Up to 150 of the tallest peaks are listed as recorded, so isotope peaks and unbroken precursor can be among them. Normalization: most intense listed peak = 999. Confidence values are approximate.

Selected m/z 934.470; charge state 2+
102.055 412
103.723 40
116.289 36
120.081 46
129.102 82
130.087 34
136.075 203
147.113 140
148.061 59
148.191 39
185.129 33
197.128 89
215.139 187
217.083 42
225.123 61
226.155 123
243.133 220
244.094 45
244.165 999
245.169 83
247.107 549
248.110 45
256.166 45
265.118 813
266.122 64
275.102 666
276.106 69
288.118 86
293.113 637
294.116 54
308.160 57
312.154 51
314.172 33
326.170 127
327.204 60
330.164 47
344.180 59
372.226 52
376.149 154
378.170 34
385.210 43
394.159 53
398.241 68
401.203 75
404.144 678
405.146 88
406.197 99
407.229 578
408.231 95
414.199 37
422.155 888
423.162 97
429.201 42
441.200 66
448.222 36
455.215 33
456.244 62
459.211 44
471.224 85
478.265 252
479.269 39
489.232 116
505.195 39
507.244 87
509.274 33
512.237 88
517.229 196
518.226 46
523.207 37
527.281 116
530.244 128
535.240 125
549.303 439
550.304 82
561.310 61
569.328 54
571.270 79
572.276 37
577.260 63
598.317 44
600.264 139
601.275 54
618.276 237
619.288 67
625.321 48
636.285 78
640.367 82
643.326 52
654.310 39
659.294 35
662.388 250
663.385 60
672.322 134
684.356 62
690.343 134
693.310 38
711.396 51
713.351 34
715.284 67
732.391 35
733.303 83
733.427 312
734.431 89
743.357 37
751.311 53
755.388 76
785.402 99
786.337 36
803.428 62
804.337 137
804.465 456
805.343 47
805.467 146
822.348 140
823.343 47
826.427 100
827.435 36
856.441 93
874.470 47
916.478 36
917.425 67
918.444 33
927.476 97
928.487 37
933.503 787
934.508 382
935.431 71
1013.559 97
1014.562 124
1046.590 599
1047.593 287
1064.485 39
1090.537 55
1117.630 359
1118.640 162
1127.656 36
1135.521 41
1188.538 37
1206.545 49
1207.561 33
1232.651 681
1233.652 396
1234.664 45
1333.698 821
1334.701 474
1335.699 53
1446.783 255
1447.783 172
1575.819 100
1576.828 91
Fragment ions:
y1 +K	147.113
y2 +P	244.165
y3 +Y	407.229
y4 +A	478.265
y5 +A	549.303
y6 +I	662.388
y7 +A	733.427
y8 +A	804.465
y10 +LE	1046.590
y11 +A	1117.630
y12 +D	1232.651
y13 +T	1333.698
y14 +L	1446.783
y15 +E	1575.819
b2 +EY	293.113
b3 +E	422.155
b4 +L	535.240
b5 +T	636.285
b6 +D	751.311
b7 +A	822.348
b9 +LE	1064.485
b10 +A	1135.521
b11 +A	1206.545
y1-18	129.102
y1-17	130.087
y2-18	226.155
y9-17	916.478
b2-18	275.102
b3-18	404.144
b4-18	517.229
b5-18	618.276
b6-18	733.303
b7-18	804.337
b8-18	917.425
b11-18	1188.538
a1	102.055
a2	265.118
a3	394.159
a4	507.244
internal AL	185.129
internal LT-18	197.128
internal LT	215.139
internal TD	217.083
internal EL-18	225.123
internal EL	243.133
internal AAI	256.166
internal TDA	288.118
internal LTD-18	312.154
internal ALE	314.172
internal ELT-18	326.170
internal AAIA	327.204
internal LTD	330.164
internal ELT	344.180
internal ALEA	385.210
internal LTDA	401.203
internal YEL	406.197
internal DALE	429.201
internal ELTD	459.211
immonium Y	136.075
y2 iso1	245.169
a2 iso1	266.122
b2-18 iso1	276.106
b2 iso1	294.116
b3-18 iso1	405.146
y3 iso1	408.231
b3 iso1	423.162
y4 iso1	479.269
y5 iso1	550.304
y6 iso1	663.385
y7 iso1	734.431
b7-18 iso1	805.343
y8 iso1	805.467
y10 iso1	1047.593
y11 iso1	1118.640
y12 iso1	1233.652
y12 iso2	1234.664
y13 iso1	1334.701
y13 iso2	1335.699
y14 iso1	1447.783
y15 iso1	1576.828
Suggested sequence: EYELTDALEAAIAAYPK
How sure: confident, 99%
Calculated mass: 1866.9251 Da
Intensity explained: 73%
Bonds covered: 14 of 16
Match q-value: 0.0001

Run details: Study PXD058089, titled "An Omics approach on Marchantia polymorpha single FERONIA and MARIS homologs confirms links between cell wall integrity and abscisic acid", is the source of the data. Sample source (organism): Marchantia polymorpha. Protein cleavage by trypsin. Instrument: Q Exactive Plus, HCD.